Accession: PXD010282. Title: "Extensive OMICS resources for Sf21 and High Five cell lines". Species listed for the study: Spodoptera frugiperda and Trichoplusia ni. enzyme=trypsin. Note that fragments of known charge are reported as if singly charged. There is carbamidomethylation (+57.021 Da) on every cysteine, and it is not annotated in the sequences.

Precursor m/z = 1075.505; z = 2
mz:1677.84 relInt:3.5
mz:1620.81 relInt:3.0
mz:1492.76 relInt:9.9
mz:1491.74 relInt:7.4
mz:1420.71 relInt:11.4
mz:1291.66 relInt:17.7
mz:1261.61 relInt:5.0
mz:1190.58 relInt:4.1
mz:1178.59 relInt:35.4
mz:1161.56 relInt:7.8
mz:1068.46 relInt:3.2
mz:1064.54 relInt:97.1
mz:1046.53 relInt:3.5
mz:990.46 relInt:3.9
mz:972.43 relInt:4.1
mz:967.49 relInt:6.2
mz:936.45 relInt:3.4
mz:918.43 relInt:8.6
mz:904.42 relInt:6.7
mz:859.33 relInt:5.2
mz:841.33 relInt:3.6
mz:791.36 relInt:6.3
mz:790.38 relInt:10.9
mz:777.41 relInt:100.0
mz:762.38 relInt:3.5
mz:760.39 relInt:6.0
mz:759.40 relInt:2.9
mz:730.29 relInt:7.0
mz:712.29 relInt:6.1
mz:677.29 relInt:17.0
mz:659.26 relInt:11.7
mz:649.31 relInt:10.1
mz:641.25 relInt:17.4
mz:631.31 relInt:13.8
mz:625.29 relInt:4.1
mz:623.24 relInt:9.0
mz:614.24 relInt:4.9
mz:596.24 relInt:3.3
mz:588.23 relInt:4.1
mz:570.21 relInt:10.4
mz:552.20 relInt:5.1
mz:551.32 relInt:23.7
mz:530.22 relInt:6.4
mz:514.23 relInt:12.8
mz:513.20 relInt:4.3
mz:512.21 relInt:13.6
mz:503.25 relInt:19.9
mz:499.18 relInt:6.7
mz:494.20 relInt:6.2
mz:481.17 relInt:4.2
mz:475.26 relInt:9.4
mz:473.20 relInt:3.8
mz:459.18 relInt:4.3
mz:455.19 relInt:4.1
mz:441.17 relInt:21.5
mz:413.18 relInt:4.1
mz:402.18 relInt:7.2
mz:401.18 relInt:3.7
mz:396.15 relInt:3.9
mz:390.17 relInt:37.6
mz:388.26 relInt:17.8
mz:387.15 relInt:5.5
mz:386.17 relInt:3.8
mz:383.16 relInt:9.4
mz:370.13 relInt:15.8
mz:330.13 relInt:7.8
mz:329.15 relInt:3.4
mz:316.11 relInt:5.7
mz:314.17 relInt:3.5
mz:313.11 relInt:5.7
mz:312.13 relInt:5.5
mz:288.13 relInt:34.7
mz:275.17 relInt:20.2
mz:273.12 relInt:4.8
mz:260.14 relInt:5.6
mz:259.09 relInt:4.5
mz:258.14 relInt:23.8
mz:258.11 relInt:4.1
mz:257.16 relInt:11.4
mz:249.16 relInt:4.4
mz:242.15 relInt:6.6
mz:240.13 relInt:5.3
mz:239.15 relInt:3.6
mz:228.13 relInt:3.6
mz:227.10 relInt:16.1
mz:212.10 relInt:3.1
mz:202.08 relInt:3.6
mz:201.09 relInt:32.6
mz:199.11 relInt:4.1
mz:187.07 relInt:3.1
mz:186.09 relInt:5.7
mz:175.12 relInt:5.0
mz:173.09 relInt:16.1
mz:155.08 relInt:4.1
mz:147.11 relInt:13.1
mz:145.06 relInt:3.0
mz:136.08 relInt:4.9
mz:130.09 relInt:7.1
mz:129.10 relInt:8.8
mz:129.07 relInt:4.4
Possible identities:
  AEEGSGGAAELNPW[Trp->Kynurenin]PEYIQK [90%]
Molecular formula: C94H140N24O34
Theoretical neutral mass: 2148.9964 Da
Intensity explained: 75%
Cleavages seen: 15 of 19
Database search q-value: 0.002
Neutral mass: 2148.995 Da
Order not shown by the fragments: A1-E2, S5-G7, P15-E16
Peak annotations: y6+ 777.41, y8+ 1064.54, internal PEY 390.17, y9+ 1178.59, internal PW[Trp->Kynurenin] 288.13, b2+ 201.09, y2-NH3+ 258.14, y4+ 551.32, y2+ 275.17, internal PEYI 503.25, y3+ 388.26, y10+ 1291.66, b8-H2O+ 641.25, internal PW[Trp->Kynurenin]PEY 677.29, internal PE 227.10, a2+ 173.09, internal PEYIQ 631.31, y1+ 147.11, internal PW[Trp->Kynurenin]PE 514.23, b8+ 659.26, y2-H2O+ 257.16, y11+ 1420.71, internal PW[Trp->Kynurenin]PEYI 790.38, b7-H2O+ 570.21, y1-H2O+ 129.10, y9-NH3+ 1161.56, b3+ 330.13, y12+ 1491.74, internal NPW[Trp->Kynurenin] 402.18, y1-NH3+ 130.09, b9+ 730.29, internal IQ 242.15, y7+ 967.49, b9-H2O+ 712.29, y6-NH3+ 760.39, internal EEG 316.11, internal GGA 186.09, internal PW[Trp->Kynurenin]-CO 260.14, b4+ 387.15, imm. Y 136.08, internal SGGA 273.12, internal EE 259.09, internal GA 129.07, b6-H2O+ 513.20, b11+ 972.43, b7+ 588.23, internal PE-CO 199.11, internal LN 228.13, b10-H2O+ 841.33, internal GSG 202.08, y8-H2O+ 1046.53, internal AEL 314.17, internal GAAE 329.15, b12-H2O+ 1068.46, internal NP 212.10, internal EG 187.07, internal GS 145.06, y6-H2O+ 759.40